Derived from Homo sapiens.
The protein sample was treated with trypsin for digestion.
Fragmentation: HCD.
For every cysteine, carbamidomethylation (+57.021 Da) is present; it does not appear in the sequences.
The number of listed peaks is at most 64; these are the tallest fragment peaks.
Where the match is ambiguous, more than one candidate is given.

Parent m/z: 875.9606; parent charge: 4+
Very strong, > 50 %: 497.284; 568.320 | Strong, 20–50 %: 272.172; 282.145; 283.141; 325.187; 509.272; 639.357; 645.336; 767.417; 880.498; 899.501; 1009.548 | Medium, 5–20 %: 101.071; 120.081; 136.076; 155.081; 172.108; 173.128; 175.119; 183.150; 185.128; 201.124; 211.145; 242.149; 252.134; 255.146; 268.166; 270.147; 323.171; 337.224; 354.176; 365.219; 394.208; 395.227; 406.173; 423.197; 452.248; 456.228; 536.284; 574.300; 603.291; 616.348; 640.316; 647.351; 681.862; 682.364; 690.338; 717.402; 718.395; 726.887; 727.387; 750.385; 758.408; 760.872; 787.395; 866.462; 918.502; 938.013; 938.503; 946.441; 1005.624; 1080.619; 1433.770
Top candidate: [Acetyl]-AAPLGGMFSGQPPGPPQAPPGLPGQASLLQAAPGAPR
ID confidence: probable, 90%
Runners-up: none found
Modifications: acetylation on the N-terminus
Chemical formula: C157H246N44O45S
Theoretical neutral mass: 3499.8034 Da
Precursor error: +2.8 ppm
Order taken from the database: A1-P3, F8-A18, P19-L22, P23-A26, S27-L28, P33-G34
Peak annotations:
101.07,immonium Q
120.08,immonium F
155.08,PG internal
172.11,y3(2+)
173.13,SL-CO internal
175.12,y1
183.15,PL-CO internal
201.12,SL internal
211.15,PL internal
242.15,LQ internal
252.13,PPG internal
255.15,y2-NH3
268.17,PLG internal
272.17,y2
282.15,b3
283.14,GQP internal
323.17,QPP internal
325.19,PLGG internal
354.18,PGQA internal
365.22,PPGL internal
394.21,PPQA internal
395.23,b4
452.25,b5
456.23,PLGGM internal
497.28,y5
509.27,b6
568.32,y6
574.30,PPGPPQ internal
639.36,y7
640.32,b7
717.40,y15(2+)
750.39,y8-NH3
767.42,y8
880.50,y9
899.50,y19(2+)
1080.62,y11